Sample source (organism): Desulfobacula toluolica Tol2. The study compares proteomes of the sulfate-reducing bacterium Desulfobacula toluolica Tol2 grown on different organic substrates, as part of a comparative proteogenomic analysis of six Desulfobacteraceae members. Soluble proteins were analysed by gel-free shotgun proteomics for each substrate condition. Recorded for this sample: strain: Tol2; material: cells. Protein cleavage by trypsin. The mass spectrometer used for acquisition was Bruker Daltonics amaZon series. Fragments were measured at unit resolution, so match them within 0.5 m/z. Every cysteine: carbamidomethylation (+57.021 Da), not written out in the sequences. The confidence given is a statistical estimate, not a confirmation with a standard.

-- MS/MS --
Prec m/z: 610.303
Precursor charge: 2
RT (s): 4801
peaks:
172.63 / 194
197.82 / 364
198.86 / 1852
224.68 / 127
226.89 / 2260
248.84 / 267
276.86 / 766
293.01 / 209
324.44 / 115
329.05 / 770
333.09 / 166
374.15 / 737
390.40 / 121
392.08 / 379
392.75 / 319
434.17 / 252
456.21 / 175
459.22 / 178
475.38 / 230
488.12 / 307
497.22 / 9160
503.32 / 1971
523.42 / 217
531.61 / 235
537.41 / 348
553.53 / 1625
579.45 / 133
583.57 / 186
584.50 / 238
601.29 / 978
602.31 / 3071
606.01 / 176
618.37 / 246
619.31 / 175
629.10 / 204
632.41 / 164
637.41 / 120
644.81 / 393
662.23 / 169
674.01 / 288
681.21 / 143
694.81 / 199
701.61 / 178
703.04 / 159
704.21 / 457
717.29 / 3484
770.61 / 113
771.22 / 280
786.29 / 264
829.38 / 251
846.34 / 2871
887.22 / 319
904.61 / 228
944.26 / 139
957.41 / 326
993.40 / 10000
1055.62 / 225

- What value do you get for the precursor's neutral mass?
  By the relation M = (m/z − 1.00728) × 2, M is 1218.591 Da.

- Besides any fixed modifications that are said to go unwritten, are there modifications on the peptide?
  Negative.

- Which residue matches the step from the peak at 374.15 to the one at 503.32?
  The two peaks differ by 129.17; this matches glutamate (E), residue mass 129.04.

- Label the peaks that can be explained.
  333.09	y3
374.15	b3
434.17	y4
475.38	a4
497.22	y9^2
503.32	b4
553.53	y10^2
601.29	parent-H2O^2
602.31	y6
618.37	b5
717.29	y7
786.29	b7
829.38	y8-NH3
846.34	y8
993.40	y9

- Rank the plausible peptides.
  LLFEDPATGEK
Probability: 99%